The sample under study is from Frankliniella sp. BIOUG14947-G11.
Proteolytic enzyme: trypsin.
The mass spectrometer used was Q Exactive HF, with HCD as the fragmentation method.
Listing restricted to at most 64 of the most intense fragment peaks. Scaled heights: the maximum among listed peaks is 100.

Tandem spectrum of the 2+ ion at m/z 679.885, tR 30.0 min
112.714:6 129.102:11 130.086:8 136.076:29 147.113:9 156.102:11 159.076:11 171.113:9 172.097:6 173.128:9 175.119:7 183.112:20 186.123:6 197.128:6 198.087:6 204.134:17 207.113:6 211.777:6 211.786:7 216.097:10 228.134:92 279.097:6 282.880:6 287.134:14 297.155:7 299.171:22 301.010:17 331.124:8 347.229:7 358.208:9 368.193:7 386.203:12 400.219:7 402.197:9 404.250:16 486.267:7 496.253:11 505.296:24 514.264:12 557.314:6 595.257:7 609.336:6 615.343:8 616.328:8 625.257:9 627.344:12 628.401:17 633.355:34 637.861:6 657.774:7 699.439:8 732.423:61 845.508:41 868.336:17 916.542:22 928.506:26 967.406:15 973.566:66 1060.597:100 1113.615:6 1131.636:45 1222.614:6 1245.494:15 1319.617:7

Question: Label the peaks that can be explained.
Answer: [(147.113, "y1"), (204.134, "y2"), (404.250, "y3"), (505.296, "y4"), (633.355, "y5"), (732.423, "y6"), (845.508, "y7"), (916.542, "y8"), (973.566, "y9"), (1060.597, "y10"), (1131.636, "y11"), (228.134, "b3"), (299.171, "b4"), (386.203, "b5"), (514.264, "b7"), (627.344, "b8"), (129.102, "y1-H2O"), (130.086, "y1-NH3"), (186.123, "y2-H2O"), (615.343, "y5-H2O"), (616.328, "y5-NH3"), (1113.615, "y11-H2O"), (557.314, "y11-H2O(2+)"), (368.193, "b5-H2O"), (496.253, "b7-H2O"), (609.336, "b8-H2O"), (358.208, "a5"), (486.267, "a7"), (159.076, "internal-AS"), (171.113, "internal-AV"), (198.087, "internal-ASG-H2O"), (216.097, "internal-ASG"), (287.134, "internal-ASGA")]

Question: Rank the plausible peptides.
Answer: GAVASGALVQTK[Lactyl]GK
Match confidence: strong, 90%